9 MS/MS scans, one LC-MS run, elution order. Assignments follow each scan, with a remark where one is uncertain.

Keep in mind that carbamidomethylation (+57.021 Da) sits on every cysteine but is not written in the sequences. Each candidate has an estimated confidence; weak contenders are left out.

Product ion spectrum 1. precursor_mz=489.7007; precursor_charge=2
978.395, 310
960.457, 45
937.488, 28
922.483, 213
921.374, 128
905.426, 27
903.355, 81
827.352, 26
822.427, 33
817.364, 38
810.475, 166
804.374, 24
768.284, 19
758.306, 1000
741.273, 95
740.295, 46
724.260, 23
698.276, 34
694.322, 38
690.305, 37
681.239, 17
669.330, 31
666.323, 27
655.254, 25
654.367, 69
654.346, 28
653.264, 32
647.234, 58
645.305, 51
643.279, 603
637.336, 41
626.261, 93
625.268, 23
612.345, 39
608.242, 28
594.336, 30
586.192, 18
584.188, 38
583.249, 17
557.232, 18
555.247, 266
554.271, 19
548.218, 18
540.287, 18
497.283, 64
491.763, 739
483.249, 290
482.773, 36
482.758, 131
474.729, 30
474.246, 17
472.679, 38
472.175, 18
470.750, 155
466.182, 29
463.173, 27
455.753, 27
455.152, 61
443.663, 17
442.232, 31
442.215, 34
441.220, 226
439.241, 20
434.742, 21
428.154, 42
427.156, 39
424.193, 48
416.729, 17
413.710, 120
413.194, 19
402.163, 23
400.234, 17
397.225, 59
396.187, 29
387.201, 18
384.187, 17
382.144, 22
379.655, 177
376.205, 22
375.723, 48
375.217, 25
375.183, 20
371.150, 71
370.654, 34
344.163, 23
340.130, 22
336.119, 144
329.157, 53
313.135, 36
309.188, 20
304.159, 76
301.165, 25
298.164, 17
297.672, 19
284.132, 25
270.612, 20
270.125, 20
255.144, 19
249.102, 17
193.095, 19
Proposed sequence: GYDSDHER
Posterior probability: 99%
Alternative assignments: none in contention
What each peak is: {"758.306": "y_6", "643.279": "y_5", "978.395": "precursor", "441.220": "y_3", "379.655": "y_6++", "336.119": "b_3", "921.374": "y_7", "741.273": "y_6-NH3", "903.355": "y_7-H2O", "304.159": "y_2", "455.152": "internal-DSDH", "424.193": "y_3-NH3", "740.295": "y_6-H2O", "313.135": "y_5-H2O++", "370.654": "y_6-H2O++", "625.268": "y_5-H2O", "193.095": "a_2"}

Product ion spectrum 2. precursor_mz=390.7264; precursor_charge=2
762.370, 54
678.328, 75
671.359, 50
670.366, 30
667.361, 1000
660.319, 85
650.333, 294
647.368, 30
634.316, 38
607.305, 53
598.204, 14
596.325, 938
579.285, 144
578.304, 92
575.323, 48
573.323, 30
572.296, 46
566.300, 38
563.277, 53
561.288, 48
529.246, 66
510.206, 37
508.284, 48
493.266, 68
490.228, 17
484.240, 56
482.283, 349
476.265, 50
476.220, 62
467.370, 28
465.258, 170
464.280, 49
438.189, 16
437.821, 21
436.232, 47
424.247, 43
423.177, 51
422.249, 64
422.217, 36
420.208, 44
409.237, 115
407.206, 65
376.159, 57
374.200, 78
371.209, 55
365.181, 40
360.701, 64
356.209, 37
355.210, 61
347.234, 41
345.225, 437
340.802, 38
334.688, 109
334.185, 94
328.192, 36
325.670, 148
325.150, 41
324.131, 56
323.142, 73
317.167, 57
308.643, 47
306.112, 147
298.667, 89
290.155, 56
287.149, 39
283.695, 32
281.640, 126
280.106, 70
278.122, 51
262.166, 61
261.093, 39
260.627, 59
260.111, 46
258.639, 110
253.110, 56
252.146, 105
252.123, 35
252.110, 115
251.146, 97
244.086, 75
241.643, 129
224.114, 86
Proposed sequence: IANHLGR
Posterior probability: 90%
Alternative assignments: none in contention
What each peak is: {"667.361": "y_6", "596.325": "y_5", "345.225": "y_3", "482.283": "y_4", "650.333": "y_6-NH3", "465.258": "y_4-NH3", "325.670": "y_6-NH3++", "241.643": "y_4++", "252.110": "internal-NH", "334.185": "y_6++", "298.667": "y_5++", "224.114": "internal-NH-CO", "290.155": "y_5-NH3++", "436.232": "b_4", "328.192": "y_3-NH3", "422.217": "internal-NHLG"}

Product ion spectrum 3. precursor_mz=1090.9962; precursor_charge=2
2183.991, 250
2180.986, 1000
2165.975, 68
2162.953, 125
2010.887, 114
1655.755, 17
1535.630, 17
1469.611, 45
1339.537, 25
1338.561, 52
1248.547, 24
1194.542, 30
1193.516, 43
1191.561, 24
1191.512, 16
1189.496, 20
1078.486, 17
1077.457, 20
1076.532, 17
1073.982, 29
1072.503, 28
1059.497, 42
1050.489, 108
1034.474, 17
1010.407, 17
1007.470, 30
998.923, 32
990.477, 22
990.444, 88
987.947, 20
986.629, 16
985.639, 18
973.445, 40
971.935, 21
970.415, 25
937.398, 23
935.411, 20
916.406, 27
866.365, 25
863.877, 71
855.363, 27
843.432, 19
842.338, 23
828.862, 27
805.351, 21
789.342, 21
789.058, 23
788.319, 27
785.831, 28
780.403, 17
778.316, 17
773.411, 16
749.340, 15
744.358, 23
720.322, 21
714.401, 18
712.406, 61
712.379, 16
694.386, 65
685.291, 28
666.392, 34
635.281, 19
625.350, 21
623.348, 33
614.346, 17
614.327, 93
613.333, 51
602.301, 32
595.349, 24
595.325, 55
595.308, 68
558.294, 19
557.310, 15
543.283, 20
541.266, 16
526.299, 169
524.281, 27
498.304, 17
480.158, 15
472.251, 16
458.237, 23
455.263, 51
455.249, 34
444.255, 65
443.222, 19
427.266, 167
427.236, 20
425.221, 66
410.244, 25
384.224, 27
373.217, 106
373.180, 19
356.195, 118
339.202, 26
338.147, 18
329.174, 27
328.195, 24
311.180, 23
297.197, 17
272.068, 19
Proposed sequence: AVAGGVASVMM[Oxidation]NSGQSCNAPTR
Posterior probability: 75%
Alternative assignments: AVGGGIASVMM[Oxidation]NSGQSCNAPTR 25%
Another sequence also explains some of the peaks.
What each peak is (top candidate): {"2180.986": "precursor", "526.299": "b_7", "427.266": "a_6", "356.195": "b_5", "2010.887": "y_20", "373.217": "y_3", "990.444": "y_9", "863.877": "y_16++", "694.386": "b_9-H2O", "444.255": "y_4", "712.406": "b_9", "595.325": "b_8-H2O", "1338.561": "y_12", "455.263": "b_6", "613.333": "b_8", "1469.611": "y_13", "855.363": "y_16-NH3++", "916.406": "y_8-NH3", "970.415": "y_19++", "1248.547": "b_14", "1191.561": "b_13", "990.477": "b_11", "805.351": "y_7", "427.236": "y_4-NH3", "1077.457": "y_10", "558.294": "y_5", "843.432": "b_10", "498.304": "a_7", "1191.512": "y_11", "541.266": "y_5-NH3", "480.158": "internal-MM[Oxidation]NS"}

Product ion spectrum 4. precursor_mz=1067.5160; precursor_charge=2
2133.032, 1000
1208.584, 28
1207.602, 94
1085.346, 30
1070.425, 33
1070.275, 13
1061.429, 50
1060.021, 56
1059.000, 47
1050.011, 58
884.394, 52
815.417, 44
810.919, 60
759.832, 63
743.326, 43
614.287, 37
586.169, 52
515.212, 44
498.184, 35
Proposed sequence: NDAVDVEIAPSAHFDHGLAR
Posterior probability: 90%
Alternative assignments: none in contention
What each peak is: {"1207.602": "y_11", "1059.000": "precursor-NH3++", "515.212": "b_5", "815.417": "y_7", "743.326": "b_7", "614.287": "b_6", "498.184": "b_5-NH3"}

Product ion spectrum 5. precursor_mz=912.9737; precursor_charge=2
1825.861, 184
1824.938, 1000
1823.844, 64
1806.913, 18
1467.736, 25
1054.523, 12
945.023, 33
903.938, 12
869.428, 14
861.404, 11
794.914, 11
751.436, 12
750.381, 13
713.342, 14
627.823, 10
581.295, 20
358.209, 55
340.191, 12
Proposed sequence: SGALGGGVGPWWDKVPNK
Posterior probability: 60%
Alternative assignments: none in contention
What each peak is: {"1824.938": "precursor", "358.209": "y_3", "1467.736": "b_15", "581.295": "b_8-H2O"}

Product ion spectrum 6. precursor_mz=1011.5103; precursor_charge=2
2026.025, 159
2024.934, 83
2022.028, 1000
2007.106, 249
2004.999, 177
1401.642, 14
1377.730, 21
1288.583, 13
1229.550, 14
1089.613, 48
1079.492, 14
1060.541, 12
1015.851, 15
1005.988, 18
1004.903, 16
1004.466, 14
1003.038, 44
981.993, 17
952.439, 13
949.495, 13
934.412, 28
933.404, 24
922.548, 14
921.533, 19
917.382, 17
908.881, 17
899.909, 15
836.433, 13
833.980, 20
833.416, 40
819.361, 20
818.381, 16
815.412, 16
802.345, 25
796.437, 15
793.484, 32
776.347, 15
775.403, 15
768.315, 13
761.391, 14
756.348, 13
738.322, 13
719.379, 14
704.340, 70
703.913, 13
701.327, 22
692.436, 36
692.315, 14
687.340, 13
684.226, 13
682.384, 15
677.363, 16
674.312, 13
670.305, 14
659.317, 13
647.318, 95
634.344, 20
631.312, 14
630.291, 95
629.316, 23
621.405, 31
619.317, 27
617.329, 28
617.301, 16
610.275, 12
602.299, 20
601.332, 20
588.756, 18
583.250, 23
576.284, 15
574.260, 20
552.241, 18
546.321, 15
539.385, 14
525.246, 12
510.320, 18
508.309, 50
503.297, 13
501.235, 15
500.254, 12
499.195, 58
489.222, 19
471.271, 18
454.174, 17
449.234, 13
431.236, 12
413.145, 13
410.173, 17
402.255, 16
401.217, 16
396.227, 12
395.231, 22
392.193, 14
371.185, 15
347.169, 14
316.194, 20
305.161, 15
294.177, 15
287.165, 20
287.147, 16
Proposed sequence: AGGFSNLGDNPAQTAILTFK
Posterior probability: 90%
Alternative assignments: none in contention
What each peak is: {"2022.028": "precursor", "647.318": "b_7", "630.291": "b_7-NH3", "704.340": "b_8", "508.309": "y_4", "1089.613": "y_10", "692.436": "y_6", "793.484": "y_7", "621.405": "y_5", "619.317": "a_7", "802.345": "b_9-NH3", "933.404": "b_10", "629.316": "b_7-H2O", "395.231": "y_3", "819.361": "b_9", "921.533": "y_8", "294.177": "y_2", "1401.642": "b_15", "1229.550": "b_13", "836.433": "y_16-H2O++"}

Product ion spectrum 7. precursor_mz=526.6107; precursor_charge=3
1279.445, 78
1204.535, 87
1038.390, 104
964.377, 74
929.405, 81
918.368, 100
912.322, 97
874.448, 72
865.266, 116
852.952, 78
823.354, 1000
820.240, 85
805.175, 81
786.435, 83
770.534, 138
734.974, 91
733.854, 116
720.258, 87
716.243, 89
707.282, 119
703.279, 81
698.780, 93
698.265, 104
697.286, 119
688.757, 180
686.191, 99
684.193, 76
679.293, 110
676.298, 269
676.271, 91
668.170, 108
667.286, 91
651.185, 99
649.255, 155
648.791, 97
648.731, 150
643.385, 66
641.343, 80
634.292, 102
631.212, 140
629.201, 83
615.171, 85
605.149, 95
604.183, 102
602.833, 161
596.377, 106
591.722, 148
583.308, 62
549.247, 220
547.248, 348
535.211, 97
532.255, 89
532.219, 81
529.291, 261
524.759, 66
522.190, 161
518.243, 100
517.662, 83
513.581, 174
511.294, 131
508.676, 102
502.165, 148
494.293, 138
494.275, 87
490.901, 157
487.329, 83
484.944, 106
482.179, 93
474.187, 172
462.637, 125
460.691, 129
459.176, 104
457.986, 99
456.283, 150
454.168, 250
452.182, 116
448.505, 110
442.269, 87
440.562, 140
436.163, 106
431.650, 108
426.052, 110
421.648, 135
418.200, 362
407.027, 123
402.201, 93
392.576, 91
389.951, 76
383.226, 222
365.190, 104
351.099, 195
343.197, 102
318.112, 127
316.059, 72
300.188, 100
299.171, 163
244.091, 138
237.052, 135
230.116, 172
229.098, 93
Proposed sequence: SVLTQIIFEEENR
Posterior probability: 99%
Alternative assignments: none in contention
What each peak is: {"823.354": "y_6", "418.200": "y_3", "547.248": "y_4", "676.298": "y_5", "529.291": "b_5", "383.226": "b_4-H2O", "511.294": "b_5-H2O", "343.197": "internal-LTQ", "300.188": "b_3"}

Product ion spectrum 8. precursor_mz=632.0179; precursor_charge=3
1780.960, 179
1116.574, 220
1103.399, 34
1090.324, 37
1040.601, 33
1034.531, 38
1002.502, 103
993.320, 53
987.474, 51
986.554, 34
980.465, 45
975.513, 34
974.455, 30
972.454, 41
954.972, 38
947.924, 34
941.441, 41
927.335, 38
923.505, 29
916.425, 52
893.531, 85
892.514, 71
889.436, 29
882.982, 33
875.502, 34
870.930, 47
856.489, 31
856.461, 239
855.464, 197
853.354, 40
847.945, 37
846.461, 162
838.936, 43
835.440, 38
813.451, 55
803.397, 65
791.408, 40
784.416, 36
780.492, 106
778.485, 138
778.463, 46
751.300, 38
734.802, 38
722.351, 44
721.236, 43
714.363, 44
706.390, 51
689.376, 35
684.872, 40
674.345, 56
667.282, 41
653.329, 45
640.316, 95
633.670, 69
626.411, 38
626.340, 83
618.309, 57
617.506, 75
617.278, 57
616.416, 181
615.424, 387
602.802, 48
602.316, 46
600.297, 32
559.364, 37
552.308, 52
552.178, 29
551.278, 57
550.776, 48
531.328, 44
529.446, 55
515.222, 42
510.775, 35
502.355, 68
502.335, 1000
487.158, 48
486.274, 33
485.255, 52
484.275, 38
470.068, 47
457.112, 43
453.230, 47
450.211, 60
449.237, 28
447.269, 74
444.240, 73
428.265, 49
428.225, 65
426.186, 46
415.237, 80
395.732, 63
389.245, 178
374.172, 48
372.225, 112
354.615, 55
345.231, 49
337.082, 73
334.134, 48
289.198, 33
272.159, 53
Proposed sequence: IAEGLKGDAFNYLLTLR
Posterior probability: 99%
Alternative assignments: none in contention
What each peak is: {"502.335": "y_4", "615.424": "y_5", "1116.574": "b_11", "855.464": "b_9", "1780.960": "y_16", "389.245": "y_3", "846.461": "y_15-H2O++", "778.485": "y_6", "372.225": "y_3-NH3", "640.316": "b_12++", "626.340": "precursor-NH3+++", "892.514": "y_7", "428.225": "b_9++", "484.275": "b_5", "784.416": "b_8", "875.502": "y_7-NH3"}

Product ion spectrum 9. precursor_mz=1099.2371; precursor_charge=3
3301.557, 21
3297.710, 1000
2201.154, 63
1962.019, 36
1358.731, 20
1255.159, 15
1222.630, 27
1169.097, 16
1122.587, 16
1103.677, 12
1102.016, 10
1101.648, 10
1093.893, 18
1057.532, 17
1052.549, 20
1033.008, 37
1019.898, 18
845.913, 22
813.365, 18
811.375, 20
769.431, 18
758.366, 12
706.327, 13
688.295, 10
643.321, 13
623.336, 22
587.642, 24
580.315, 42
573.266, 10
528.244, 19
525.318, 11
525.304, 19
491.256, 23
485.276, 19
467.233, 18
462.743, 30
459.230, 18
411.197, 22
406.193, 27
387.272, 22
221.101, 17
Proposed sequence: HTVELACPADKIPEELVIDLAGHDIGDVIR
Posterior probability: 90%
Alternative assignments: none in contention
What each peak is: {"580.315": "b_5", "462.743": "y_8++", "406.193": "b_7++", "491.256": "y_9++", "387.272": "y_3", "845.913": "b_15++", "811.375": "b_7", "1052.549": "y_10", "485.276": "y_4-NH3", "467.233": "b_4", "769.431": "y_7-H2O", "221.101": "b_2-H2O", "1057.532": "b_19-NH3++", "1122.587": "b_20++", "1255.159": "b_23++"}

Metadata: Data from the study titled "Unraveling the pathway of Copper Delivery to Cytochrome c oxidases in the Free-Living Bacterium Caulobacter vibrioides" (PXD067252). The sample is from Caulobacter vibrioides NA1000. The sample: strain: NA1000; material: whole cells. The digest was prepared with trypsin. The instrument in this experiment was timsTOF Pro.